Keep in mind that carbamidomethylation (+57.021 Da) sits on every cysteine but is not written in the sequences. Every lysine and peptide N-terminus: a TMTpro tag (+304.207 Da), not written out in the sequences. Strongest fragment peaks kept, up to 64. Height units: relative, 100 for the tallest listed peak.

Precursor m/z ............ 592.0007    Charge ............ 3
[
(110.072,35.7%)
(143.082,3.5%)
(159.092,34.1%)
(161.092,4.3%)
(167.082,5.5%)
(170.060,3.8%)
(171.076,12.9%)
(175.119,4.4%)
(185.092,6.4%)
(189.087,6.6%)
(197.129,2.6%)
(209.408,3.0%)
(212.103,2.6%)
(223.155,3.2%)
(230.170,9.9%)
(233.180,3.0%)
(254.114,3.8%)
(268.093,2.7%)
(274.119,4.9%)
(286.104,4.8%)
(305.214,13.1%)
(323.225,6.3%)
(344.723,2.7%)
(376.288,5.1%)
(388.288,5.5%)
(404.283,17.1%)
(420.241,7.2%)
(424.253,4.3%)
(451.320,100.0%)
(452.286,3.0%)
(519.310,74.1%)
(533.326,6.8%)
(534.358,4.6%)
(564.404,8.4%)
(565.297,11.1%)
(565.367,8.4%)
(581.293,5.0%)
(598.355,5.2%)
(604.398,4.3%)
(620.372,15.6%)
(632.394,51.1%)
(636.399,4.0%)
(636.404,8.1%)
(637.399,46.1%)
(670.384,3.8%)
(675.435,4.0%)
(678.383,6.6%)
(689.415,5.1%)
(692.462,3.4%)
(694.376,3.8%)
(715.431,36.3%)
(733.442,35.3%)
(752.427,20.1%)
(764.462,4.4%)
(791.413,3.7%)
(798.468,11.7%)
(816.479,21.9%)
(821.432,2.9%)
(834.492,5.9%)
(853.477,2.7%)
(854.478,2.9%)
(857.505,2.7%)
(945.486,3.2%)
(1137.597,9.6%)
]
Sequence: VDLTTSTDWK [99%]
Modifications: only the fixed ones | Elemental formula: C67[13C]14H130N14[15N]4O25 | Precursor error: -0.2 ppm | Share of listed intensity explained: 68% | Backbone bonds with an ion: 9 of 9 | Organism: Python bivittatus | Measured neutral mass: 1772.980 Da
What each peak is: [(159.092, "imm. W"), (161.092, "int TS-CO"), (171.076, "int TS-H2O"), (189.087, "int TS"), (305.214, "whole tag"), (376.288, "a1+"), (404.283, "b1+"), (451.320, "y1+"), (519.310, "b2+"), (604.398, "a3+"), (620.372, "y2-NH3+"), (632.394, "b3+"), (637.399, "y2+"), (715.431, "b4-H2O+"), (733.442, "b4+"), (752.427, "y3+"), (816.479, "b5-H2O+"), (834.492, "b5+"), (853.477, "y4+"), (854.478, "y4+ M+1"), (1137.597, "b8+")]

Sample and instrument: The analysed material came from Python bivittatus. Cleaved with trypsin. Acquisition instrument: Q Exactive HF-X. Note that fragments of known charge are reported as if singly charged.